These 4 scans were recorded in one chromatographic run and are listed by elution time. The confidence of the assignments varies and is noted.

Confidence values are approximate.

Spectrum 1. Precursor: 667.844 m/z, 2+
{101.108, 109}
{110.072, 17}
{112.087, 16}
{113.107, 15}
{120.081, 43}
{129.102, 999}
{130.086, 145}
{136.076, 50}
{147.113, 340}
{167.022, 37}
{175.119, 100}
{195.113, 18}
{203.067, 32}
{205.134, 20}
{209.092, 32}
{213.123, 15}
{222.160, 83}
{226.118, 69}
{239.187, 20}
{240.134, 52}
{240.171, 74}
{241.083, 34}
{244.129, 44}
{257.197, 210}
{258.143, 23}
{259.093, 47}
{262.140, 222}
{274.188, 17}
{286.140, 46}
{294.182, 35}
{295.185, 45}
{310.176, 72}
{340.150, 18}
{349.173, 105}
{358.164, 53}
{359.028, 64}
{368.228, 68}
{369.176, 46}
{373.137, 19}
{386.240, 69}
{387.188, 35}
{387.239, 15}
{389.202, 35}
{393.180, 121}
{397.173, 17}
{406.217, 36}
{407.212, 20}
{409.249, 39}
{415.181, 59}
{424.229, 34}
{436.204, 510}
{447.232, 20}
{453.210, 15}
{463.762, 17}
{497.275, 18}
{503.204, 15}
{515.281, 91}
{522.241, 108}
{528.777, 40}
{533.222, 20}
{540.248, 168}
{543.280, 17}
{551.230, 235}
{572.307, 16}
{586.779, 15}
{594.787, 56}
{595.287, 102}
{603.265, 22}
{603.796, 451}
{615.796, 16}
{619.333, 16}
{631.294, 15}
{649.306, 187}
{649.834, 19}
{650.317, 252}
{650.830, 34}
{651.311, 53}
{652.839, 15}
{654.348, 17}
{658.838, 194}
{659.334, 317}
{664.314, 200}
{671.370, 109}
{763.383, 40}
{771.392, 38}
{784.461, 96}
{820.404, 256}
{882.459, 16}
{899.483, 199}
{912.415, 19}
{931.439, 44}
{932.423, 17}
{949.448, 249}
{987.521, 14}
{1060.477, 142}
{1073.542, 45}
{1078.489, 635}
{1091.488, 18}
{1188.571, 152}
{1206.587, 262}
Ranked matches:
  KKEEGVIDSSDK 99%
Formula: C55H95N15O23; Protein's organism: Homo sapiens; Observed mass: 1333.673 Da
Fragment ions:
y1-H2O	129.102
y10	1078.489
y4	436.204
y11++	603.796
y1	147.113
p-NH3++	659.334
y11	1206.587
y8	820.404
y9	949.448
y5	551.230
y2	262.140
b2	257.197
y6	664.314
b8	899.483
p-H2O++	658.838
b11	1188.571
y1-NH3	130.086
y10-H2O	1060.477
a1	101.108
b6	671.370
y3	349.173
y11-NH3++	595.287
b7	784.461
b4	515.281
b2-NH3	240.171
b3	386.240
b3-H2O	368.228
int EEGV	415.181
b11++	594.787
int KE-H2O	240.134
int EE	259.093
int EGV	286.140
int KEE-H2O	369.176
b10	1073.542
y2-H2O	244.129
y9-H2O	931.439
y7	763.383
int KEE	387.188
int EE-H2O	241.083
int DS	203.067
int KE	258.143
y5-H2O	533.222
b2-H2O	239.187
b4-H2O	497.275
b6-NH3	654.348
y9-NH3	932.423
b5	572.307
b8-NH3	882.459

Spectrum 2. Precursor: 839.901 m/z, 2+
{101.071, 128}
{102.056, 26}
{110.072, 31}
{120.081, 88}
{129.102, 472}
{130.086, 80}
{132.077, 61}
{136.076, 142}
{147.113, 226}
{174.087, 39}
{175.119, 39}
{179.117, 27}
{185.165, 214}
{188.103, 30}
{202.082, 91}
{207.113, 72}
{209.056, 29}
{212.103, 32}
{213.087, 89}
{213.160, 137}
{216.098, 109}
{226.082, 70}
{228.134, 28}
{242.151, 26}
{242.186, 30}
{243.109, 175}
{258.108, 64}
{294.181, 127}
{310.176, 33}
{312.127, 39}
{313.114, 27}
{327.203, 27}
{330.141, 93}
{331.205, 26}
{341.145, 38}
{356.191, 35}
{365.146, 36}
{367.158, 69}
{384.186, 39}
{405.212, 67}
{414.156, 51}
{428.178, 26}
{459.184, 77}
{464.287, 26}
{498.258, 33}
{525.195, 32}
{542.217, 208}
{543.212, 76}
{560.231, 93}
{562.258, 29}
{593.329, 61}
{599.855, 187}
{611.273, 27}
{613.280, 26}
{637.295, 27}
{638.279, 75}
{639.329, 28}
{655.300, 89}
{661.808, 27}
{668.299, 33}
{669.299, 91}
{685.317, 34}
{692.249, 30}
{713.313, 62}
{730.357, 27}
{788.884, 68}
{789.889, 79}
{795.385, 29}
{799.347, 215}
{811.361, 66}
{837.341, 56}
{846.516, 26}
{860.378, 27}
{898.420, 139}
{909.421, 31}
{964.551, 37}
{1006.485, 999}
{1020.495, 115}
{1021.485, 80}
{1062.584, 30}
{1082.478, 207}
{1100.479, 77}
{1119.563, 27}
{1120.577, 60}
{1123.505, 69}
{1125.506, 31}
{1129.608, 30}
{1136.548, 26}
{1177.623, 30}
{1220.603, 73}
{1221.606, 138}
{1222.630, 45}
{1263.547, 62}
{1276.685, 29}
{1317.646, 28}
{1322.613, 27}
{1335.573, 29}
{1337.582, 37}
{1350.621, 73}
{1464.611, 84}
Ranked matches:
  NSQETIPNSDEGIFK 99%
Formula: C71H111N19O28; Protein's organism: Homo sapiens; Observed mass: 1677.787 Da
Fragment ions:
y9	1006.485
y1-H2O	129.102
y1	147.113
b5-H2O	542.217
immonium Q	101.071
y2	294.181
b3	330.141
b5	560.231
b2	202.082
b6-H2O	655.300
immonium F	120.081
y1-NH3	130.086
b4	459.184
y5	593.329
a2	174.087
b3-H2O	312.127
y7	795.385
y13-H2O++	730.357
y10	1119.563
b3-NH3	313.114
y4	464.287
immonium E	102.056

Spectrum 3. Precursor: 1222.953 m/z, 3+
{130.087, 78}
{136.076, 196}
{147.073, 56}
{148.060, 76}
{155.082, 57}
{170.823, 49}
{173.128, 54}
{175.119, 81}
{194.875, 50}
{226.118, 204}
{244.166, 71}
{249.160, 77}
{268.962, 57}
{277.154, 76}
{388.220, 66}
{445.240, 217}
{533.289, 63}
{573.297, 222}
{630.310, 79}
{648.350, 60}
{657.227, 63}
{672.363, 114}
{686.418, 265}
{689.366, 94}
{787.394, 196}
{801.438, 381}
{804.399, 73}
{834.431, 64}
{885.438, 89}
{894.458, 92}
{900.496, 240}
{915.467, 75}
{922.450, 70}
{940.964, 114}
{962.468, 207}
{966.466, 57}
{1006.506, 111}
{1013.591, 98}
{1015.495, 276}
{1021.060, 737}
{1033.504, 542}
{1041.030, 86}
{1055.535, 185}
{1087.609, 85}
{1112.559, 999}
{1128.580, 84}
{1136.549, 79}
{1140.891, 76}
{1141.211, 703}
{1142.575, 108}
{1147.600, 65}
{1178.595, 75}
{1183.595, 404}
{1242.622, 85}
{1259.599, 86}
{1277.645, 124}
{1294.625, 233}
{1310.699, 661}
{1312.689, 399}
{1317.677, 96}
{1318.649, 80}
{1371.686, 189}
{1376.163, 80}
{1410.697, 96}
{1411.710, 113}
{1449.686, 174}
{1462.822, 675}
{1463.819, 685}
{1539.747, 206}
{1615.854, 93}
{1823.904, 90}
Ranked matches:
  PQGHIGVDASAPQIGGSITGPSVEVQAPDIDVQGPGSK isolated at M+1 80%
  PQGHIGVDASAPQ(+0.98)IGGSITGPSVEVQAPDIDVQGPGSK 10%
The 1 Da shift has two readings: isotope or deamidation.
Protein's organism: Homo sapiens; Observed mass: 3665.837 Da (M+1 peak)
Fragment ions, assuming the first:
y11	1112.559
b11	1033.504
y12	1183.595
y10	1015.495
y13-NH3	1294.625
y6	573.297
y5	445.240
b10	962.468
y15	1539.747
b2	226.118
y8	787.394
b14	1371.686
b23-NH3++	1055.535
b27++	1277.645
y7	672.363
b15-NH3	1411.710
b28-NH3++	1317.677
y14	1410.697
b7	689.366
b19-NH3++	885.438
b24++	1128.580
y1-NH3	130.087
b8	804.399
y4	388.220
b18-H2O++	834.431
b5	533.289
int GP	155.082

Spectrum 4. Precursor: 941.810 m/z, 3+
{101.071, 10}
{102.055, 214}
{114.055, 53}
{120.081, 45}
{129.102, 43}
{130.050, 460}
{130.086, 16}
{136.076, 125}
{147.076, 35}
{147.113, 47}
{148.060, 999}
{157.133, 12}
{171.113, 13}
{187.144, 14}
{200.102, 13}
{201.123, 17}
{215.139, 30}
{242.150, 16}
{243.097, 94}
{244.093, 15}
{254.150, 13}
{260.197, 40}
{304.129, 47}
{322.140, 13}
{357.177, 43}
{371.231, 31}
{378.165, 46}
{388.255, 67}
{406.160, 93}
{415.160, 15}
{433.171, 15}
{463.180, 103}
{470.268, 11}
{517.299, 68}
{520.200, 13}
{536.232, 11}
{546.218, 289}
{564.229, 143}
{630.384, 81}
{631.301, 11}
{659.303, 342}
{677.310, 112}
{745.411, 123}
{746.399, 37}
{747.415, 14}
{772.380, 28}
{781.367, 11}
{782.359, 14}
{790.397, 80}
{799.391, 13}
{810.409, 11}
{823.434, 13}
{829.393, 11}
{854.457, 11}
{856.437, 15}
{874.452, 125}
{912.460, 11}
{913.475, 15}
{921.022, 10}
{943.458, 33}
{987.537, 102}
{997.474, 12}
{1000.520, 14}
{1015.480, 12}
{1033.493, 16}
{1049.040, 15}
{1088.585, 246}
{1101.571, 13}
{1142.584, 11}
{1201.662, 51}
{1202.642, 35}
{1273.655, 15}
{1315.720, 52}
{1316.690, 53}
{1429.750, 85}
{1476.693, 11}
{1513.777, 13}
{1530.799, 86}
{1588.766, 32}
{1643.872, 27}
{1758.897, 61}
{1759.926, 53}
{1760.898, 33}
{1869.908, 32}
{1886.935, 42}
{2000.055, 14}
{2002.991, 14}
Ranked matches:
  (+42.01)-M(+15.99)AEYGTLLQDLTNNITLEDLEQLK 90%
Formula: C122H199N29O45S; Protein's organism: Homo sapiens; Observed mass: 2822.408 Da
Fragment ions:
b5-CH4SO	546.218
y9	1088.585
immonium E	102.055
y7	874.452
immonium Y	136.076
y6	745.411
y8	987.537
y13	1530.799
y12	1429.750
y5	630.384
y4	517.299
y3	388.255
y15	1758.897
y11	1315.720
y10	1201.662
int YGT-H2O	304.129
y1	147.113
y1-H2O	129.102
int LQD	357.177
y2	260.197
y3-NH3	371.231
y14	1643.872
y1-NH3	130.086
y7-H2O	856.437
y22-NH3++	1273.655
y17	2000.055
y17++	1000.520
y13-NH3	1513.777
int YGT	322.140
immonium Q	101.071

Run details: Material from Homo sapiens was analysed. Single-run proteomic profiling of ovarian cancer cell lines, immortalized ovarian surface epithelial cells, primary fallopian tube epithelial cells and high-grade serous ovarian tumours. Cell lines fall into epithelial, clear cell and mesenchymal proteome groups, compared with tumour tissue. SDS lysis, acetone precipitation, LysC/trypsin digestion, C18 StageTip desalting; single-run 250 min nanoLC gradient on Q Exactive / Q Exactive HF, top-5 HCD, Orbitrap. Enzymatic digestion was performed using trypsin. The method of fragmentation was HCD.